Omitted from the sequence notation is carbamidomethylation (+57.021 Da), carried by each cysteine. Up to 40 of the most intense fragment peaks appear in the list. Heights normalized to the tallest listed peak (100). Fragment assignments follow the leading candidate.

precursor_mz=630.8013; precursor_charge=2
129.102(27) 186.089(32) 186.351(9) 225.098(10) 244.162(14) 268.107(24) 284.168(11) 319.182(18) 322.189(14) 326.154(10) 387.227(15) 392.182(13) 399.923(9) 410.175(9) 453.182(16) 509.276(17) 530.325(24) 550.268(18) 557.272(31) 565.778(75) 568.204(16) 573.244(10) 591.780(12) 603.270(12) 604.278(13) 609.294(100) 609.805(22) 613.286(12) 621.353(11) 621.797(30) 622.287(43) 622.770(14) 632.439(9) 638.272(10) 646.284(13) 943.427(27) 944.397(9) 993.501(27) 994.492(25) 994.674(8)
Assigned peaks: 565.778 (y10++), 622.287 (prec-NH3++), 557.272 (y10-NH3++), 621.797 (prec-H2O++), 993.501 (y9+), 129.102 (y1-H2O+), 943.427 (b8+), 530.325 (y5+), 268.107 (b2+), 453.182 (b4+), 568.204 (b5+), 392.182 (DYL internal)
Assignment: (carb)-SHGQDYLVGNK
ID confidence: more likely than not, 80%
Other candidates: other - less likely, 20%
Neutral mass: 1259.588 Da

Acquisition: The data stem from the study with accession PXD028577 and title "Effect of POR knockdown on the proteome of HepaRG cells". The origin of the sample is Homo sapiens. Enzyme used for proteolysis: trypsin. Spectra were acquired on 6550 iFunnel Q-TOF LC/MS.